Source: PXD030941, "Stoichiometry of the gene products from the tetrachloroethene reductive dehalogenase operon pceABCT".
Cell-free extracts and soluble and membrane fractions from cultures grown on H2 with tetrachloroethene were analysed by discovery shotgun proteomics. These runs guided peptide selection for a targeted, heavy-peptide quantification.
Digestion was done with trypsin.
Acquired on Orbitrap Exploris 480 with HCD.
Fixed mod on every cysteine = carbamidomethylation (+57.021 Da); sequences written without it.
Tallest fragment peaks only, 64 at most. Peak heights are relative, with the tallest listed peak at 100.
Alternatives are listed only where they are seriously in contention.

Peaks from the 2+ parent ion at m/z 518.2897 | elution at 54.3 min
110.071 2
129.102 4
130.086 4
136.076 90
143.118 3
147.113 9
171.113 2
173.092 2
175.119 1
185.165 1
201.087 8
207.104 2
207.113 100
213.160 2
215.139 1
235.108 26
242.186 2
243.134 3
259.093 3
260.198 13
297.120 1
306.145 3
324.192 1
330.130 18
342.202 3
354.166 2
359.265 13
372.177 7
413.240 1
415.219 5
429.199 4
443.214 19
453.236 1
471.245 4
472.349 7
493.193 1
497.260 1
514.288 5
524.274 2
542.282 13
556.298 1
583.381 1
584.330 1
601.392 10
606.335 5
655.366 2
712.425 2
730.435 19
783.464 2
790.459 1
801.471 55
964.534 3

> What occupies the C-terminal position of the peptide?
That is lysine (K).

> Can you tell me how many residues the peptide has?
Number of residues: 9.

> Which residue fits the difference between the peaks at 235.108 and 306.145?
Difference 71.037, in line with alanine (A) (residue mass 71.037).

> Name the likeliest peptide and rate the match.
1) AYAEEIVLK [99%]

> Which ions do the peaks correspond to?
  129.102 y1-H2O
  130.086 y1-NH3
  136.076 imm(Y)
  147.113 y1
  173.092 AE-CO internal
  185.165 IV-CO internal
  201.087 AE internal
  207.113 a2
  213.160 IV internal
  215.139 EI-CO internal
  235.108 b2
  242.186 y2-H2O
  243.134 EI internal
  259.093 EE internal
  260.198 y2
  306.145 b3
  324.192 EIV-H2O internal
  330.130 AEE internal
  342.202 EIV internal
  354.166 EEI-H2O internal
  359.265 y3
  372.177 EEI internal
  443.214 AEEI internal
  471.245 EEIV internal
  472.349 y4
  493.193 YAEE internal
  583.381 y5-H2O
  601.392 y5
  712.425 y6-H2O
  730.435 y6
  783.464 y7-H2O
  801.471 y7
  964.534 y8

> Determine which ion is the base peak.
That's a2 at m/z 207.113, in other words the first 2 residues (AY), charge 1+, minus CO.

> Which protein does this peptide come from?
ATPase (GQ588_05535, A0A857DIX7), residues 97 to 105.

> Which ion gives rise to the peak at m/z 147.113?
m/z 147.113 corresponds to y1, i.e. the last residue (K), charge 1+.